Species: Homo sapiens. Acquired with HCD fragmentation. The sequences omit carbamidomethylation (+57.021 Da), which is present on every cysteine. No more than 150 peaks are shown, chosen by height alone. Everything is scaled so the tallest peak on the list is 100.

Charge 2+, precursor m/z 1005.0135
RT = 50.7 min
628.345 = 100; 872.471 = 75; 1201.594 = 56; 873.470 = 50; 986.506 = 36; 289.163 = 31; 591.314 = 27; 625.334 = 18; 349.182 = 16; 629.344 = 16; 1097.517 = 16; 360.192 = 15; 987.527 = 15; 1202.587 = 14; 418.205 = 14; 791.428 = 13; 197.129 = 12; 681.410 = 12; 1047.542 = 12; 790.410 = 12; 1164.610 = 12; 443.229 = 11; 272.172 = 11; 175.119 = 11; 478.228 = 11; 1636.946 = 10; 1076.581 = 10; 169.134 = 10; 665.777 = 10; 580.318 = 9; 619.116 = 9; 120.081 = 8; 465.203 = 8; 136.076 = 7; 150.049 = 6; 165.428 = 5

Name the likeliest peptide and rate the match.
PVYTFSISQNPFPIENR
Estimated confidence: 99%

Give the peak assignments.
- immonium F, 120.081
- immonium Y, 136.076
- a(2), 169.134
- y(1), 175.119
- b(2), 197.129
- y(2), 289.163
- b(3), 360.192
- y(3), 418.205
- b(4)-H2O, 443.229
- y(5), 628.345
- y(5) M+1, 629.344
- b(7)-H2O, 790.410
- y(7), 872.471
- y(7) M+1, 873.470
- y(8), 986.506
- y(10), 1201.594
- y(10) M+1, 1202.587

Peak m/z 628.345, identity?
The peak at m/z 628.345 is the ion y(5), which here means the last 5 residues (PIENR), charge 1+.